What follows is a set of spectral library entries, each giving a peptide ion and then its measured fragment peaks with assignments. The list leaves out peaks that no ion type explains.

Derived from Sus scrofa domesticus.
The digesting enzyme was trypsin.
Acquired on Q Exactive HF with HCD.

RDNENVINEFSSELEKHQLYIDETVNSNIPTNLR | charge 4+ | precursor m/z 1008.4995
288.203=3 [y_2]
300.677=4 [y_5^2+]
328.114=4 [internal-DET-H2O]
346.126=3 [internal-DET]
364.669=2 [b_6^2+]
503.293=4 [y_4]
515.217=4 [b_4]
542.755=10 [b_9^2+]
582.337=2 [y_5-H2O]
583.321=8 [y_5-NH3]
600.346=100 [y_5]
629.262=10 [b_5]
659.805=3 [b_11^2+]
700.336=5 [a_6]
713.433=12 [y_6]
724.010=5 [b_18^3+]
728.332=24 [b_6]
759.336=3 [b_13-NH3^2+]
761.704=3 [b_19^3+]
813.422=3 [a_7]
816.061=3 [b_20^3+]
824.388=2 [b_14^2+]
827.473=17 [y_7]
841.416=22 [b_7]
892.097=8 [b_22^3+]
892.430=15 [b_22^3+ iso1]
914.505=26 [y_8]
955.459=11 [b_8]
968.799=3 [b_24^3+]
1011.522=12 [y_9-NH3]
1012.976=10 [b_17-NH3^2+]
1028.548=60 [y_9]
1039.828=2 [b_26^3+]
1084.502=21 [b_9]
1110.588=6 [y_10-NH3]
1127.619=14 [y_10]
1133.544=3 [b_19-NH3^2+]
1142.059=8 [b_19^2+]
1211.632=3 [y_11-NH3]
1223.593=8 [b_20^2+]
1228.663=8 [y_11]
1231.568=6 [b_10]
1280.135=5 [b_21^2+]
1280.631=8 [b_21^2+ iso1]
1337.643=6 [b_22^2+]
1340.689=3 [y_12-NH3]
1357.697=6 [y_12]
1402.174=3 [b_23^2+]
1402.665=6 [b_23^2+ iso1]
1443.686=5 [b_24-H2O^2+]
1444.166=3 [b_24-NH3^2+]
1455.706=4 [y_13-NH3]
1472.729=9 [y_13]
1493.716=3 [b_25-NH3^2+]
1534.688=5 [b_13]
1585.827=3 [y_14]
1586.818=4 [y_14 iso1]
1776.801=6 [b_15]
1904.906=2 [b_16]
How sure: high

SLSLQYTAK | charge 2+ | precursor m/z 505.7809
84.045=2 [Imm-Q-NH3]
84.081=2 [Imm-K-NH3]
86.097=27 [Imm-L/I]
101.072=7 [Imm-Q]
129.103=5 [y_1-H2O]
130.087=2 [y_1-NH3]
136.076=2 [Imm-Y]
147.113=6 [y_1]
173.129=100 [a_2]
183.113=1 [b_2-H2O]
200.140=2 [y_2-H2O]
201.124=21 [b_2]
214.155=1 [internal-LQ-CO]
218.150=4 [y_2]
242.150=3 [internal-LQ]
270.145=4 [b_3-H2O]
288.156=3 [b_3]
292.130=2 [internal-QY]
319.198=7 [y_3]
329.182=5 [internal-SLQ]
375.167=2 [internal-QYT-H2O]
393.175=1 [internal-QYT]
482.261=6 [y_4]
492.247=2 [internal-SLQY]
592.311=2 [y_5-H2O]
593.296=5 [y_5-NH3]
610.322=4 [y_5]
723.404=3 [y_6]
810.436=15 [y_7]
How sure: high

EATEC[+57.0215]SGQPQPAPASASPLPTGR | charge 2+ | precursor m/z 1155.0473
175.119=2 [y_1]
183.076=1 [b_2-H2O]
213.087=1 [internal-TE-H2O]
226.118=7 [internal-QP]
231.098=3 [internal-TE]
232.140=4 [y_2]
248.069=3 [internal-C[+57.0215]S]
273.119=2 [internal-SGQ]
284.125=3 [b_3-H2O]
290.082=4 [internal-EC[+57.0215]]
305.093=2 [internal-C[+57.0215]SG]
337.187=1 [internal-PAPA]
391.129=4 [internal-TEC[+57.0215]]
394.211=3 [internal-PQPA]
412.230=2 [y_4-H2O]
413.167=8 [b_4-H2O]
413.216=2 [y_4-NH3]
424.221=1 [internal-PAPAS]
430.242=25 [y_4]
431.180=3 [b_4]
433.150=9 [internal-C[+57.0215]SGQ]
527.291=1 [y_11^2+]
573.197=4 [b_5-H2O]
591.214=3 [b_5]
611.337=2 [y_13^2+]
640.378=17 [y_6]
660.230=3 [b_6-H2O]
678.244=2 [b_6]
717.258=3 [b_7-H2O]
723.892=4 [y_15^2+]
727.411=15 [y_7]
735.269=2 [b_7]
778.909=2 [y_16-H2O^2+]
798.449=6 [y_8]
845.307=7 [b_8-H2O]
863.321=10 [b_8]
885.483=6 [y_9]
956.520=2 [y_10]
960.367=2 [b_9]
1053.570=42 [y_11]
1070.415=2 [b_10-H2O]
1088.432=3 [b_10]
1124.621=4 [y_12]
1203.641=2 [y_13-H2O]
1221.660=63 [y_13]
1239.510=1 [b_12-NH3]
1256.526=1 [b_12]
1257.539=2 [b_12 iso1]
1332.689=3 [y_14-NH3]
1349.737=4 [y_14]
1428.766=3 [y_15-H2O]
1429.748=6 [y_15-NH3]
1446.771=100 [y_15]
1557.809=2 [y_16-NH3]
1574.817=2 [y_16]
1631.863=6 [y_17]
1718.884=6 [y_18]
1878.919=1 [y_19]
How sure: high

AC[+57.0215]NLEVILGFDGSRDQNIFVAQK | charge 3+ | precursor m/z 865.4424
200.103=11 [internal-AQ]
200.140=24 [internal-NL-CO]
201.123=7 [internal-EV-CO]
204.081=20 [a_2]
219.149=7 [internal-FV-CO]
228.135=29 [internal-NL]
229.118=13 [internal-EV]
232.075=100 [b_2]
243.135=13 [internal-LE]
247.144=9 [internal-FV]
257.161=26 [y_2-H2O]
258.145=38 [y_2-NH3]
275.081=27 [internal-C[+57.0215]N]
275.172=25 [y_2]
284.198=7 [internal-ILG]
299.172=7 [internal-VAQ]
342.203=21 [internal-LEV]
346.119=68 [b_3]
346.209=80 [y_3]
357.178=31 [internal-NLE]
388.165=21 [internal-C[+57.0215]NL]
431.208=23 [a_4]
445.279=38 [y_4]
456.245=22 [internal-NLEV]
459.203=33 [b_4]
517.208=11 [internal-C[+57.0215]NLE]
571.218=17 [b_5-NH3]
592.346=36 [y_5]
670.289=12 [b_6-NH3]
681.862=37 [y_12^2+]
687.312=14 [b_6]
783.368=8 [b_7-NH3]
812.908=9 [y_14^2+]
841.419=65 [y_15^2+]
897.962=56 [y_16^2+]
947.525=8 [y_8]
954.503=66 [y_17^2+]
1004.038=51 [y_18^2+]
1059.555=7 [y_19-H2O^2+]
1068.561=51 [y_19^2+]
1125.102=21 [y_20^2+]
1182.129=22 [y_21^2+]
1362.719=19 [y_12]
1681.834=22 [y_15]
1794.920=9 [y_16]
1795.917=12 [y_16 iso1]
How sure: high